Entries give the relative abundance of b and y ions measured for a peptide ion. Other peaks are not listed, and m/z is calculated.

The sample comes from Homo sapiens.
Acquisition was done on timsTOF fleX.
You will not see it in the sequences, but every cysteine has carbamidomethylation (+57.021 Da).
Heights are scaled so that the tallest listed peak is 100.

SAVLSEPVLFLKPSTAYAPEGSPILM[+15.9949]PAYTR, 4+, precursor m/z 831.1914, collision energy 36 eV
371.229 -- 47 <b4+>, 434.223 -- 92 <y7++>, 458.261 -- 59 <b5+>, 510.267 -- 41 <y4+>, 539.292 -- 89 <y9++>, 587.304 -- 67 <b6+>
607.320 -- 9 <y5+>, 724.366 -- 100 <y13++>, 754.355 -- 37 <y6+>, 820.967 -- 61 <b16++>, 867.439 -- 21 <y7+>, 980.523 -- 52 <y8+>
1077.576 -- 65 <y9+>, 1079.575 -- 42 <b21++>, 1221.630 -- 47 <y11+>, 1319.701 -- 61 <y24++>, 1350.672 -- 43 <y12+>

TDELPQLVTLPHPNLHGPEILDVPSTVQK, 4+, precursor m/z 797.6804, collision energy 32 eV
346.124 -- 100 <b3+>, 459.209 -- 45 <b4+>, 659.372 -- 46 <y6+>, 758.441 -- 38 <y7+>, 797.404 -- 9 <b7+>, 873.468 -- 27 <y8+>
896.472 -- 28 <b8+>, 903.481 -- 68 <b16++>, 1039.555 -- 70 <y19++>, 1146.621 -- 56 <y21++>, 1382.753 -- 9 <y13+>, 1457.271 -- 71 <b27++>

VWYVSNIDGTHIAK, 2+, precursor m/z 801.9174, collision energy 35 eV
286.155 -- 64 <b2+>, 449.218 -- 100 <b3+>, 468.293 -- 19 <y4+>, 548.287 -- 37 <b4+>, 569.341 -- 44 <y5+>, 626.362 -- 16 <y6+>
635.319 -- 39 <b5+>, 741.389 -- 19 <y7+>, 749.362 -- 33 <b6+>, 854.473 -- 14 <y8+>, 862.446 -- 14 <b7+>, 968.516 -- 41 <y9+>
1055.548 -- 41 <y10+>, 1135.542 -- 53 <b10+>, 1154.616 -- 46 <y11+>, 1317.680 -- 39 <y12+>, 1456.722 -- 16 <b13+>

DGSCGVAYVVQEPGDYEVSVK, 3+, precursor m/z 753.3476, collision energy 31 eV
333.213 -- 40 <y3+>, 432.282 -- 31 <y4+>, 497.248 -- 99 <y9++>, 561.324 -- 29 <y5+>, 561.769 -- 45 <y10++>, 576.208 -- 34 <b6+>
625.799 -- 56 <y11++>, 647.245 -- 54 <b7+>, 675.333 -- 35 <y12++>, 724.388 -- 32 <y6+>, 724.867 -- 39 <y13++>, 806.399 -- 34 <y14++>
810.309 -- 39 <b8+>, 839.415 -- 22 <y7+>, 841.917 -- 55 <y15++>, 896.436 -- 13 <y8+>, 909.377 -- 83 <b9+>, 993.489 -- 100 <y9+>
999.977 -- 36 <y18++>, 1008.445 -- 34 <b10+>, 1122.531 -- 68 <y10+>, 1136.504 -- 11 <b11+>, 1250.590 -- 26 <y11+>, 1265.547 -- 30 <b12+>
1349.658 -- 7 <y12+>, 1611.790 -- 5 <y14+>

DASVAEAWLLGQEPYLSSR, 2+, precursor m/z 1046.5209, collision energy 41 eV
262.151 -- 50 <y2+>, 349.183 -- 64 <y3+>, 373.172 -- 77 <b4+>, 444.209 -- 21 <b5+>, 462.267 -- 43 <y4+>, 573.251 -- 59 <b6+>
644.289 -- 65 <b7+>, 722.383 -- 100 <y6+>, 830.368 -- 50 <b8+>, 851.426 -- 66 <y7+>, 943.452 -- 80 <b9+>, 979.484 -- 43 <y8+>
1036.506 -- 69 <y9+>, 1056.536 -- 91 <b10+>, 1113.557 -- 47 <b11+>, 1149.590 -- 58 <y10+>, 1262.674 -- 17 <y11+>, 1370.659 -- 33 <b13+>
1448.753 -- 57 <y12+>

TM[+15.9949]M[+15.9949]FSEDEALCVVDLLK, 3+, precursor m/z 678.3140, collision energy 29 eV
373.281 -- 45 <y3+>, 423.741 -- 88 <y7++>, 480.283 -- 48 <y8++>, 488.308 -- 45 <y4+>, 543.194 -- 27 <b4+>, 587.376 -- 47 <y5+>
630.226 -- 70 <b5+>, 686.445 -- 76 <y6+>, 702.358 -- 41 <y12++>, 759.269 -- 17 <b6+>, 846.475 -- 100 <y7+>, 874.296 -- 19 <b7+>
959.559 -- 38 <y8+>, 1003.338 -- 65 <b8+>, 1030.597 -- 55 <y9+>, 1074.375 -- 27 <b9+>, 1187.459 -- 34 <b10+>

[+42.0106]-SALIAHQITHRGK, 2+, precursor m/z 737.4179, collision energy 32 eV
635.351 -- 61 <b6+>, 711.426 -- 32 <y6+>, 763.410 -- 100 <b7+>, 839.485 -- 97 <y7+>, 876.494 -- 18 <b8+>, 976.544 -- 29 <y8+>